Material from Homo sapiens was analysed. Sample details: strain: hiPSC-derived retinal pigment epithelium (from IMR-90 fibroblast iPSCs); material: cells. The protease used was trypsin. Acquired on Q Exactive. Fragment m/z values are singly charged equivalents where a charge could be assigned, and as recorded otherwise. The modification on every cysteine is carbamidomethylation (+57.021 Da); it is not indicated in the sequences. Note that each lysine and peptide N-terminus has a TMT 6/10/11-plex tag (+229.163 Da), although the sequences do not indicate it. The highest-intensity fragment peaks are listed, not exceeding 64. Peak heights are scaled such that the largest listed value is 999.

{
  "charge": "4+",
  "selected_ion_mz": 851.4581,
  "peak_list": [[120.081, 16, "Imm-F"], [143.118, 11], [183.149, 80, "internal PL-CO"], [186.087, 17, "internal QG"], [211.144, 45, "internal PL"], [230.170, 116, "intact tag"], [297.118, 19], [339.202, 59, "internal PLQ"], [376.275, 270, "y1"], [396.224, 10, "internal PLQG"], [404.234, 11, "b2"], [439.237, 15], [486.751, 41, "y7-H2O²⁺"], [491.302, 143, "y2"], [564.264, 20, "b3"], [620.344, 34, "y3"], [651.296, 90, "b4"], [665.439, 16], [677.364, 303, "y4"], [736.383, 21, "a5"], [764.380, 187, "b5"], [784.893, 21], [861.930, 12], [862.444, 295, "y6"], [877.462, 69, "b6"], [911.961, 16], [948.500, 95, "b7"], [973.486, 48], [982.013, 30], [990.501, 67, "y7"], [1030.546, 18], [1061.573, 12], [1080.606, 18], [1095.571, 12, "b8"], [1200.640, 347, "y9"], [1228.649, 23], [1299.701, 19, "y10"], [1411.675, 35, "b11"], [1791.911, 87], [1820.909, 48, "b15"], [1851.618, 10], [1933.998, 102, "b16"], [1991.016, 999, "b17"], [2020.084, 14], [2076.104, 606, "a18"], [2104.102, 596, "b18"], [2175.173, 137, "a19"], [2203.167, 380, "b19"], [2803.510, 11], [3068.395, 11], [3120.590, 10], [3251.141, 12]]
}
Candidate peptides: {"SSCSLIAFNSDRPGVLGIVPLQGQGEDK": 0.99}
Chemical formula: C142[13C]8H246N38[15N]2O47S
Theoretical neutral mass: 3401.8019 Da
Precursor mass error: +0.4 ppm
Matched intensity: 93%
From protein: Coronin-7 (CORO7, P57737)
Location: 40-67
Taxon: Homo sapiens
Stretches of unproven order: S1-S2, N9-D11, R12-V15, P20-L21, G23-Q24